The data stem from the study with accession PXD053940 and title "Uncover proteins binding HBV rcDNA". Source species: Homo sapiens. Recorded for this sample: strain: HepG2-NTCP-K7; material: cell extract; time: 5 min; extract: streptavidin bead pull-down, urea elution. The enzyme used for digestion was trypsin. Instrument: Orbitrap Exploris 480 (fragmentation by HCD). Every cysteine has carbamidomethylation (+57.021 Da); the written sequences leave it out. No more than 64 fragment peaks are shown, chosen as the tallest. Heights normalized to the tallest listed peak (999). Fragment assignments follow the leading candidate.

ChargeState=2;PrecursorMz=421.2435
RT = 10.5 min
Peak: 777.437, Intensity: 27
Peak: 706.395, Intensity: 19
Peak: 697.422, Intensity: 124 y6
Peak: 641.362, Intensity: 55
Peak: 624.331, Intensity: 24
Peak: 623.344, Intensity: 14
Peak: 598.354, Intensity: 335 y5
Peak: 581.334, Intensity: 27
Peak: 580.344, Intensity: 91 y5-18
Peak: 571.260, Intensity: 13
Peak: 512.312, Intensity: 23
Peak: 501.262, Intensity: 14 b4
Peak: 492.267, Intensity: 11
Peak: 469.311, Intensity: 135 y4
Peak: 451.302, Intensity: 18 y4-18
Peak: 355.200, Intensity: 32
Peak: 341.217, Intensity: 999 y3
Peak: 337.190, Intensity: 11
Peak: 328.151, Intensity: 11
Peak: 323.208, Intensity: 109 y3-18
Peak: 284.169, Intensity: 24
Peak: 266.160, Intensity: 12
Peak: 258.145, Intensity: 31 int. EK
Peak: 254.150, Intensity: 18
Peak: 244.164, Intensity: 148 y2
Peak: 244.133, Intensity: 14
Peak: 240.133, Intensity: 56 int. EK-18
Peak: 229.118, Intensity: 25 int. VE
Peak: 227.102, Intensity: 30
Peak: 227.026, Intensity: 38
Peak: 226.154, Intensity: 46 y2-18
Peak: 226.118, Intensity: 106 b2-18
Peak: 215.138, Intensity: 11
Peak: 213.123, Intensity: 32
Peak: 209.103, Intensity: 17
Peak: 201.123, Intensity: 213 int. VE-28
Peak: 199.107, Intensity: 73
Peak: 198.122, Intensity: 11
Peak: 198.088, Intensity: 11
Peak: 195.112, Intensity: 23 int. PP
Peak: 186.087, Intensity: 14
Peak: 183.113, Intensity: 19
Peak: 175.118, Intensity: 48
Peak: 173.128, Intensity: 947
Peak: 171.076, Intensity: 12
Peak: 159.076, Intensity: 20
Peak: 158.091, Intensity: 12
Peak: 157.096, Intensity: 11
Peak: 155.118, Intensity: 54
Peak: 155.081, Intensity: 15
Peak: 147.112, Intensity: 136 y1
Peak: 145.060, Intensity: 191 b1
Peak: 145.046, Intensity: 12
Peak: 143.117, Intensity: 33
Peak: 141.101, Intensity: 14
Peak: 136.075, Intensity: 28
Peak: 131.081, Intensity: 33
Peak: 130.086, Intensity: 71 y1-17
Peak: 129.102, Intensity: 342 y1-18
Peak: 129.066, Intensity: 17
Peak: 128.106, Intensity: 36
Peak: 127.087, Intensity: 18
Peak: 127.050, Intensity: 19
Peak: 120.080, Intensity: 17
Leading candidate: [Carbamyl]-TVEKPPK, high, 90%
Theoretical neutral mass: 840.4705 Da; Error: +2.3 ppm; Bonds covered: 6 of 6